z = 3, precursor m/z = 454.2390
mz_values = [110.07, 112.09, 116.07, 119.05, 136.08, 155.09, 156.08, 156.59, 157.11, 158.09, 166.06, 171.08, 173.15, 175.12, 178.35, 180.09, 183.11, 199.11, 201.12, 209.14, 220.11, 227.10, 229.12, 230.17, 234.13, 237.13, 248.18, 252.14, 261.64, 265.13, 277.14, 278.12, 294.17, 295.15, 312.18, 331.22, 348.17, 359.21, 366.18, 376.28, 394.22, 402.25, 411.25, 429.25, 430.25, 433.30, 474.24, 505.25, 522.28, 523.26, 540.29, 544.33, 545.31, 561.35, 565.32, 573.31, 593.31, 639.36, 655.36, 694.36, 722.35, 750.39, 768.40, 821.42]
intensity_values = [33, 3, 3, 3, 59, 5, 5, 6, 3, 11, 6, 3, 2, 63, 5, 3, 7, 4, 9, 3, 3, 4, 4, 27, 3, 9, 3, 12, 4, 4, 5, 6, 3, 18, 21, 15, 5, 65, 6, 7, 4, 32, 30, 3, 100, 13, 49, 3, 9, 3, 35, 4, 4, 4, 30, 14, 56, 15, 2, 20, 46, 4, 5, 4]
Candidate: (tmt)-EAYEVEVHR
Estimated confidence: 0.99
PTMs: a TMT 6/10/11-plex tag on the N-terminus; Formula: C57[13C]4H94N15[15N]O19; Monoisotopic mass: 1359.6986 Da; Precursor mass error: -2.5 ppm; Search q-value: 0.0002; Taxon: Homo sapiens; Measured neutral mass: 1359.695 Da; Residues whose order the peaks leave open: none
What each peak is:
m/z 430.25: b2+
m/z 359.21: b1+
m/z 175.12: y1+
m/z 136.08: Y immonium
m/z 593.31: b3+
m/z 722.35: b4+
m/z 540.29: y4+
m/z 110.07: H immonium
m/z 402.25: a2+
m/z 565.32: a3+
m/z 411.25: y3+
m/z 230.17: intact tag
m/z 312.18: y2+
m/z 694.36: a4+
m/z 295.15: y2-NH3+
m/z 331.22: a1+
m/z 639.36: y5+
m/z 158.09: y1-NH3+
m/z 237.13: int. VH
m/z 201.12: int. EV-CO
m/z 522.28: y4-H2O+
m/z 366.18: int. EVH
m/z 156.59: y2++
m/z 348.17: int. EVH-H2O
m/z 768.40: y6+
m/z 229.12: int. EV
m/z 750.39: y6-H2O+
m/z 261.64: y4-H2O++
m/z 394.22: y3-NH3+
m/z 821.42: b5+
m/z 112.09: R-NH3 immonium
m/z 294.17: y2-H2O+
m/z 157.11: y1-H2O+
m/z 523.26: y4-NH3+
m/z 209.14: int. VH-CO

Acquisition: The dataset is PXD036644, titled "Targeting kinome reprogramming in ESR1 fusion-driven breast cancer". Species listed for the study: Homo sapiens and Mus musculus. Sample details: material: patient-derived xenograft tumor; clinical group: ER-positive breast cancer; fraction: 05. Protein cleavage by trypsin. Mass spectrometer: LTQ Orbitrap. Fragmentation method: HCD.